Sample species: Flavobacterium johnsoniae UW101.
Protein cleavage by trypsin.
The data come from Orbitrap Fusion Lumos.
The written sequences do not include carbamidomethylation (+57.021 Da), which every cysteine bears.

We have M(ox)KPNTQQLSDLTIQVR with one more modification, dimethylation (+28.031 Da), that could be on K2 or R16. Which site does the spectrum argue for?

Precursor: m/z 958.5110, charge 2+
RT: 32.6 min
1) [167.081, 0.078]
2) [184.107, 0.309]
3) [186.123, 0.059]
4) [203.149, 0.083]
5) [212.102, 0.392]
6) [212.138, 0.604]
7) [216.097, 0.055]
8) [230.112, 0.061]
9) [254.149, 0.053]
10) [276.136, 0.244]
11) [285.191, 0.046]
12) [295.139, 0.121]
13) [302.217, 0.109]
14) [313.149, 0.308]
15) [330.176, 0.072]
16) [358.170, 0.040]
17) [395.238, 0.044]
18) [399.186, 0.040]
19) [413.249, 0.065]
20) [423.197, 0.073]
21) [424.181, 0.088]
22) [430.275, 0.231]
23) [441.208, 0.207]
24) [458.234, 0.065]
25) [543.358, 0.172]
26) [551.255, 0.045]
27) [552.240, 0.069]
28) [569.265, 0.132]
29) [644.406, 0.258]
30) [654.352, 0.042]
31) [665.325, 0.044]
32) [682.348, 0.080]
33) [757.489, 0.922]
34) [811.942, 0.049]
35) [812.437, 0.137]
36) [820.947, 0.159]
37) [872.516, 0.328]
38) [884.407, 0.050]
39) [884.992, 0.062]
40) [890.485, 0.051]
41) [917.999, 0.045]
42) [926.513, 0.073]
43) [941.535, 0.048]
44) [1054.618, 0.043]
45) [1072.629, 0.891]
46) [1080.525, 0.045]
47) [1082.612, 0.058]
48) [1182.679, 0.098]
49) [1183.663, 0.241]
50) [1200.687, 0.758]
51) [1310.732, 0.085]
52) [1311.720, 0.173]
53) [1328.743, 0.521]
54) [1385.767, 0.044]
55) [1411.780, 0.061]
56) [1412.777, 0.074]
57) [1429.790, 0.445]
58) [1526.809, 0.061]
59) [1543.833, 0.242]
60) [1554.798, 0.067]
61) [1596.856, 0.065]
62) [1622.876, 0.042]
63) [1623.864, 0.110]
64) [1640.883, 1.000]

It sits on R16: M(ox)KPNTQQLSDLTIQVR(me2). A modification at R16 accounts for y6 at 757.489, y9 at 1072.629 and y14 at 1640.883, whereas one at K2 does not.

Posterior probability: 90%
Explained peaks: 184.107 = int(PN-CO) | 186.123 = y1-NH3 | 203.149 = y1 | 212.102 = int(PN) | 212.138 = b2-CH4SO | 216.097 = int(NT) | 230.112 = int(TQ) | 276.136 = b2 | 285.191 = y2-NH3 | 295.139 = int(PNT-H2O) | 302.217 = y2 | 313.149 = int(PNT) | 358.170 = int(TQQ) | 413.249 = y3-NH3 | 430.275 = y3 | 441.208 = int(PNTQ) | 543.358 = y4 | 569.265 = int(PNTQQ) | 644.406 = y5 | 682.348 = int(PNTQQL) | 757.489 = y6 | 811.942 = y14-H2O²⁺ | 812.437 = y14-NH3²⁺ | 820.947 = y14²⁺ | 872.516 = y7 | 884.992 = y15²⁺ | 926.513 = p-CH4SO²⁺ | 941.535 = y8-H2O | 1054.618 = y9-H2O | 1072.629 = y9 | 1182.679 = y10-H2O | 1183.663 = y10-NH3 | 1200.687 = y10 | 1310.732 = y11-H2O | 1311.720 = y11-NH3 | 1328.743 = y11 | 1411.780 = y12-H2O | 1412.777 = y12-NH3 | 1429.790 = y12 | 1526.809 = y13-NH3 | 1543.833 = y13 | 1622.876 = y14-H2O | 1623.864 = y14-NH3 | 1640.883 = y14